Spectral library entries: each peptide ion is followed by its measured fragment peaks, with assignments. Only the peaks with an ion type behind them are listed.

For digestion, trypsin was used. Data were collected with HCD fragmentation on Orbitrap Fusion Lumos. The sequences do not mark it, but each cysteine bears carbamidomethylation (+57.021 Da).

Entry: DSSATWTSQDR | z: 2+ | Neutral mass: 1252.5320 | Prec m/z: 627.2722
# mass/charge,height,ion
175.071,180,a2
175.119,999,y1
185.056,199,b2-H2O
203.066,133,b2
272.088,297,b3-H2O
343.125,155,b4-H2O
444.170,139,b5-H2O
505.234,246,y4
517.236,151,y9-H2O^2+
606.283,614,y5
792.361,649,y6
893.407,460,y7
946.435,130,y8-H2O
964.448,276,y8
1051.470,151,y9
P(correct): 0.99